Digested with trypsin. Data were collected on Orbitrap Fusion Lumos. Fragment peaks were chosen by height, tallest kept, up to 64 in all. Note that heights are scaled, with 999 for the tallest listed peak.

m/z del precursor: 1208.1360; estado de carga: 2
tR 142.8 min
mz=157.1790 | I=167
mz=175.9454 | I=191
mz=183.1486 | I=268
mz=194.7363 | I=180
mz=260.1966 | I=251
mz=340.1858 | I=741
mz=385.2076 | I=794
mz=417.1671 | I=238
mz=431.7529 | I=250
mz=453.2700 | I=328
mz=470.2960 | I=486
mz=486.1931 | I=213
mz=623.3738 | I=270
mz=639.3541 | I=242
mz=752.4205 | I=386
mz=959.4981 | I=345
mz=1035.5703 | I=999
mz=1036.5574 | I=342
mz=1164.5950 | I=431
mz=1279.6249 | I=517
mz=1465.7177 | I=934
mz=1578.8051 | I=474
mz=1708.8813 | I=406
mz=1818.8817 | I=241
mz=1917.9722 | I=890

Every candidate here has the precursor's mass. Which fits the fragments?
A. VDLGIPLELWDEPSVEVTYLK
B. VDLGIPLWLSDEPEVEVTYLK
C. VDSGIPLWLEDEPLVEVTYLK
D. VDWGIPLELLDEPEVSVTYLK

Option: A; peptide: VDLGIPLELWDEPSVEVTYLK. Totals of matched b and y ions: 10 for A, 6 for B, 3 for C and 5 for D.

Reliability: 99%
Matched peaks: [(260.1966, "y2"), (340.1858, "PLE internal"), (385.2076, "b4"), (453.2700, "IPLE internal"), (623.3738, "y5"), (752.4205, "y6"), (959.4981, "y16(2+)"), (1035.5703, "y9"), (1279.6249, "y11"), (1465.7177, "y12"), (1578.8051, "y13"), (1917.9722, "y16")]